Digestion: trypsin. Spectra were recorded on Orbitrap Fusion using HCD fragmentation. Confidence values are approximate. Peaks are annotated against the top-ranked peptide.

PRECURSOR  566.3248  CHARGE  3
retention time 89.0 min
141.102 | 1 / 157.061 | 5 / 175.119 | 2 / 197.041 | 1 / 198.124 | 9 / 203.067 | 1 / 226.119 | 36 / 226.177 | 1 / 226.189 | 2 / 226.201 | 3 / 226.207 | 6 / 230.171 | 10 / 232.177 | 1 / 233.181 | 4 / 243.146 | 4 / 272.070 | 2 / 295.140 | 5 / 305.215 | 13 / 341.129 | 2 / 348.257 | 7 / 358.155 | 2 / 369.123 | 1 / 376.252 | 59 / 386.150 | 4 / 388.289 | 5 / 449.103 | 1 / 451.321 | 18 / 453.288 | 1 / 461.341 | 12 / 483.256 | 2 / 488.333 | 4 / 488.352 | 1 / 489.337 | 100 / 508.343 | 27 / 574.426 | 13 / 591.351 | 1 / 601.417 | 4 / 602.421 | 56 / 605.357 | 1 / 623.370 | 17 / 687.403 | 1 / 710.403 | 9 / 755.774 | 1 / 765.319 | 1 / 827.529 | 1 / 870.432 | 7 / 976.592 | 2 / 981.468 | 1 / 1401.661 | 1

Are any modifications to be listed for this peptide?
Yes, the peptide is modified: a TMTpro tag on the N-terminus, carbamidomethylation on C6 and a TMTpro tag on K10.

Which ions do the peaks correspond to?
{"internal PQ-CO": 198.124, "internal SD": 203.067, "internal PQ": 226.119, "whole tag": 305.215, "a1+": 348.257, "b1+": 376.252, "internal PQC[Carbamidomethyl]": 386.150, "y1+": 451.321, "a2+": 461.341, "b2+": 489.337, "y2+": 508.343, "a3+": 574.426, "b3+": 602.421, "y3-H2O+": 605.357, "y3+": 623.370, "y4+": 710.403, "b5+": 827.529, "y5+": 870.432, "y6-NH3+": 981.468}

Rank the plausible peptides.
[TMTpro]-ALIPQC[Carbamidomethyl]SDGK[TMTpro]
Chance of being right: 99%